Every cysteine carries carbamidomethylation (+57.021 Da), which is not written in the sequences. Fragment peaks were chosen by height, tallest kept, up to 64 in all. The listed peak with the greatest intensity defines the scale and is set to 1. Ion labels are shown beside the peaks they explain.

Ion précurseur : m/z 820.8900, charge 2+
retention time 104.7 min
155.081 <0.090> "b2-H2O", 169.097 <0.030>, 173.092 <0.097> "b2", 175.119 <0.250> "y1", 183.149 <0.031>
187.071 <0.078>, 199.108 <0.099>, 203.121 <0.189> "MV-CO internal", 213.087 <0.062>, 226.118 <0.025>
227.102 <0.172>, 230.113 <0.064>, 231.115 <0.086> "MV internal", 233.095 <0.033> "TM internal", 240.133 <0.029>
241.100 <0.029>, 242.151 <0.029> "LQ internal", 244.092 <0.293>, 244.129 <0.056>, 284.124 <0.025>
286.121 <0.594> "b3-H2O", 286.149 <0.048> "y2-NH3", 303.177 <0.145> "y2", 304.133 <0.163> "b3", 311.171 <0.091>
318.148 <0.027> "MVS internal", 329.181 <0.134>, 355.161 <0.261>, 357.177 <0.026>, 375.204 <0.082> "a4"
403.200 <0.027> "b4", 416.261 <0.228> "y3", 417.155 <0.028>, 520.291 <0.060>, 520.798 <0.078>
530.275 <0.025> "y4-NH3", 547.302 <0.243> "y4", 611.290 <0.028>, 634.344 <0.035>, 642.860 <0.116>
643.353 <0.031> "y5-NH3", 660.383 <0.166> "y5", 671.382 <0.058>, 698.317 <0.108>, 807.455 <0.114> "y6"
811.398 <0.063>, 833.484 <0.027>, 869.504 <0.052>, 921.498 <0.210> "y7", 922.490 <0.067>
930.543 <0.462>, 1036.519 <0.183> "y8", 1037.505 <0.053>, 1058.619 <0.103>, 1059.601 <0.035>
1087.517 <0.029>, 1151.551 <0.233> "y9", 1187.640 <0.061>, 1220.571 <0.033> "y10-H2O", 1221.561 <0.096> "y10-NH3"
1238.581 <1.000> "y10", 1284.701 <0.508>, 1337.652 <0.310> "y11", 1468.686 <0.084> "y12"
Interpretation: ATMVSDDNFLMLQR (near certain)
Modified residues: none
Molecular formula: C69H113N19O23S2
Precursor error: -2.7 ppm
Cleavages seen: 12 of 13
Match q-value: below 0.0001
From protein: Phytase-like domain-containing protein (SPO0125, Q5LWS5)
Position in protein: 271-284
Precursor neutral mass: 1639.765 Da
Residues whose order the peaks leave open: A1-T2

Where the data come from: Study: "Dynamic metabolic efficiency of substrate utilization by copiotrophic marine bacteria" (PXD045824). Organisms in this study: Alteromonas macleodii and Ruegeria pomeroyi DSS-3. Sample details: strain: DSS-3; material: cells; medium: acetate. The digest was prepared with trypsin. Run on Orbitrap Fusion.